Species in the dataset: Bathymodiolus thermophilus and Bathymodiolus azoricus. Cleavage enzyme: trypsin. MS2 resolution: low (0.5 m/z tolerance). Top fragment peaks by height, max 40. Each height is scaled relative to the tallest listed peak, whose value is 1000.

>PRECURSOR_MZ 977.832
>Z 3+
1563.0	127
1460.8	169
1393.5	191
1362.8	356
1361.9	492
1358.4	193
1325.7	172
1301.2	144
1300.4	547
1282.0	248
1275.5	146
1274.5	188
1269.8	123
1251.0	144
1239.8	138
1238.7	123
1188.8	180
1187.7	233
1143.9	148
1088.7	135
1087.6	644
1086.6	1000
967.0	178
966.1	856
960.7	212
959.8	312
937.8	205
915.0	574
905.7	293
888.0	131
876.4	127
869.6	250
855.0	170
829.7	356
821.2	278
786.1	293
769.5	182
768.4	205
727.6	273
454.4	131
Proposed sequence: QAGITDDGKAEAGGVTVSSTPLTETIVN[Deamidated]AK
Confidence: 70%
Alternative assignments: none
Precursor neutral mass: 2930.474 Da
Ions assigned: y8 876.4 | y11 1187.7 | y12 1274.5 | y13 1361.9 | y14 1460.8 | y18++ 888.0 | y26++ 1282.0 | y26+++ 855.0 | b17++ 786.1 | b18++ 829.7 | b24++ 1143.9 | b26++ 1251.0 | b27++ 1300.4 | b5-NH3 454.4 | b16-H2O++ 727.6 | y10 or b11 1086.6 | b29++ or y29-H2O++ 1393.5 | y11 13C 1188.8 | y12 13C 1275.5 | y13 13C 1362.8